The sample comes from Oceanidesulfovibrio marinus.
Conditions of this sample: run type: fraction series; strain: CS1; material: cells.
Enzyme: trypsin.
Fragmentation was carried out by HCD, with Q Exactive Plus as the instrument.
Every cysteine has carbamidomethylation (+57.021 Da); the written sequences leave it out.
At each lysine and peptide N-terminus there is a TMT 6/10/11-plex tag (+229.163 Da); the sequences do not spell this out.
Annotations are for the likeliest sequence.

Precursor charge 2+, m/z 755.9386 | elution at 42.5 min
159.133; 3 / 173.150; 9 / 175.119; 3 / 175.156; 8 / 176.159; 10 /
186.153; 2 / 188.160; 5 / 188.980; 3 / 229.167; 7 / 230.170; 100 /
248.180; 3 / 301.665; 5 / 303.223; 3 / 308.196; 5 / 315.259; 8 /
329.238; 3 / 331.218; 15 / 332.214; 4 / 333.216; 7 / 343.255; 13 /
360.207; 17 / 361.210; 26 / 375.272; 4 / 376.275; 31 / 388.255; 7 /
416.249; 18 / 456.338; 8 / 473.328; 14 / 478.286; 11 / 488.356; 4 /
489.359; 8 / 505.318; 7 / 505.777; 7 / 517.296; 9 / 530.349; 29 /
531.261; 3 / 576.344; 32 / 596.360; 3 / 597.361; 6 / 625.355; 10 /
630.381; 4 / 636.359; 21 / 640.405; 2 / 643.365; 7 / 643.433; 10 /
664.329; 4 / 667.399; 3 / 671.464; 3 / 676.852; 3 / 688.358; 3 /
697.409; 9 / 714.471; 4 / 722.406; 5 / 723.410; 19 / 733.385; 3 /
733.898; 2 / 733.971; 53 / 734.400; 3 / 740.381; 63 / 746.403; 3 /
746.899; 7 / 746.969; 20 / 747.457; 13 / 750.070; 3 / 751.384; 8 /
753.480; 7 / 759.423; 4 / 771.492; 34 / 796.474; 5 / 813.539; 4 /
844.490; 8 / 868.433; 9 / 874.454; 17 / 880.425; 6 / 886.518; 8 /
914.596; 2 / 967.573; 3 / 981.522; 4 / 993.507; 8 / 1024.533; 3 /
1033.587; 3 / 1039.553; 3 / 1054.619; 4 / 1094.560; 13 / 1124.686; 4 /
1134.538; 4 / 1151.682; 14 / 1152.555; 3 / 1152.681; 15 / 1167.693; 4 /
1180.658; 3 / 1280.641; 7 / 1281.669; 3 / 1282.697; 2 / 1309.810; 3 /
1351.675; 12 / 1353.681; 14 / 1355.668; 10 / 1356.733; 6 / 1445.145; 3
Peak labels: 230.170 [intact tag], 303.223 [a1], 331.218 [b1], 376.275 [y1], 473.328 [y2], 478.286 [b2], 517.296 [y7(2+)], 530.349 [y3], 597.361 [a3], 625.355 [b3], 643.433 [y4], 740.381 [b4], 771.492 [y5], 868.433 [b5], 886.518 [y6], 981.522 [b6], 1033.587 [y7], 1180.658 [y8]
Sequences that fit: {"TFFN[+0.9840]QIGPK": "near certain"}
Calculated monoisotopic mass: 1509.8597 Da | Precursor mass error: +1.9 ppm | Explained intensity: 36% | Backbone bonds with an ion: 8 of 8 | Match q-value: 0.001 | Measured neutral mass: 1509.863 Da | Stretches of unproven order: none